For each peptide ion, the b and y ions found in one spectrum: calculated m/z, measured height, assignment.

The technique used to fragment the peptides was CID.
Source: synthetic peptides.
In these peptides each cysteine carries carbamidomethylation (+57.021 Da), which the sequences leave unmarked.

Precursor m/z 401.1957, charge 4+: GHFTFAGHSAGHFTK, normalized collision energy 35
147.113;5 y_1
178.101;18 y_4^3
195.088;54 b_2
222.106;3 b_4^2
248.160;8 y_2
249.798;5 y_7^3
266.648;3 y_4^2
295.640;33 b_5^2
314.812;23 b_9^3
331.158;8 b_6^2
338.170;28 y_10^3
342.156;15 b_3
374.193;33 y_7^2
387.193;54 y_11^3
395.229;44 y_3
420.876;10 y_12^3
428.198;10 b_8^2
443.204;46 b_4
452.207;10 b_13^3
469.898;46 y_13^3
471.714;56 b_9^2
485.890;18 b_14^3
506.752;82 y_10^2
535.744;18 b_11^2
580.286;100 y_11^2
589.309;8 y_5
590.272;18 b_5
604.273;10 b_12^2
630.810;33 y_12^2
660.346;5 y_6
661.309;8 b_6
718.331;8 b_7
747.378;8 y_7

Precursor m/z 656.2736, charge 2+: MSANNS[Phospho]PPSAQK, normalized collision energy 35
219.080;8 b_2
275.171;15 y_2
290.117;18 b_3
346.208;10 y_3
404.160;26 b_4
433.241;9 y_4
454.697;9 y_8^2
511.719;14 y_9^2
518.203;99 b_5
530.293;32 y_5
547.237;74 y_10^2
590.753;54 y_11^2
627.346;28 y_6
685.201;18 b_6
782.254;15 b_7
794.344;100 y_7
879.307;2 b_8
908.387;24 y_8
966.339;1 b_9
1022.430;30 y_9
1037.376;4 b_10
1093.467;16 y_10
1165.434;20 b_11
1180.499;8 y_11

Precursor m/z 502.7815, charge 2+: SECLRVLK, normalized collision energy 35
147.113;11 y_1
217.082;17 b_2
258.187;3 y_4^2
260.197;13 y_2
323.652;7 b_5^2
359.265;17 y_3
373.187;8 b_6^2
377.113;12 b_3
394.744;90 y_6^2
429.729;11 b_7^2
459.266;16 y_7^2
490.197;12 b_4
515.366;20 y_4
628.450;23 y_5
646.298;24 b_5
745.366;43 b_6
788.481;58 y_6
858.450;100 b_7

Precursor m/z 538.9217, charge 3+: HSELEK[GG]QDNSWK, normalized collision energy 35
177.574;1 b_3^2
210.616;1 y_3^2
225.098;6 b_2
298.637;2 b_5^2
333.192;12 y_2
354.141;13 b_3
389.180;8 y_6^2
419.706;20 b_6^2
420.224;17 y_3
467.225;24 b_4
483.736;15 b_7^2
510.249;100 y_7^2
534.267;2 y_4
574.770;6 y_8^2
596.267;48 b_5
598.271;8 b_9^2
631.312;12 y_9^2
641.787;7 b_10^2
649.294;54 y_5
695.833;6 y_10^2
734.826;8 b_11^2
739.350;14 y_11^2
777.353;33 y_6
838.405;5 b_6
1019.490;3 y_7